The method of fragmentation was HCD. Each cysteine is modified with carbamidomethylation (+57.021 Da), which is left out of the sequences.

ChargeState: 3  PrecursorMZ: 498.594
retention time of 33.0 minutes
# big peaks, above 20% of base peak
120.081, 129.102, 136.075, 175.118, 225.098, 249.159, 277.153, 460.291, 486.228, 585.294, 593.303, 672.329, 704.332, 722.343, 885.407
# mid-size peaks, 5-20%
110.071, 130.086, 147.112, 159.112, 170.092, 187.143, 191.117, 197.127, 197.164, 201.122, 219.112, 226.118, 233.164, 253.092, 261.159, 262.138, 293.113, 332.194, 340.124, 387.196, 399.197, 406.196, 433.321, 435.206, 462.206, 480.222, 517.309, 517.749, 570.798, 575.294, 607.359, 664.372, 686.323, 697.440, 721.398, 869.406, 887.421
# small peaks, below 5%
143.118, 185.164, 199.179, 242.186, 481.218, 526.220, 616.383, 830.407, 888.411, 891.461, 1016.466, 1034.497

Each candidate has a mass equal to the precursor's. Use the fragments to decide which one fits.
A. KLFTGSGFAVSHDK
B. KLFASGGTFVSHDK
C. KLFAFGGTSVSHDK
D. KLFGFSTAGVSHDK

C, which is KLFAFGGTSVSHDK. b and y ions that find a matching peak: 6 for A, 9 for B, 16 for C and 6 for D.

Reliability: 99%
Fragment ions:
110.071 → immonium H
120.081 → immonium F
129.102 → y1-H2O
130.086 → y1-NH3
147.112 → y1
242.186 → b2
262.138 → y2
332.194 → int LFA
340.124 → int SHD
387.196 → y7 2+
399.197 → y3
435.206 → y9-H2O 2+
460.291 → b4
486.228 → y4
517.749 → y10 2+
585.294 → y5
607.359 → b5
664.372 → b6
672.329 → y6
721.398 → b7
830.407 → y8
869.406 → y9-H2O
887.421 → y9
891.461 → b9-H2O
1016.466 → y10-H2O
1034.497 → y10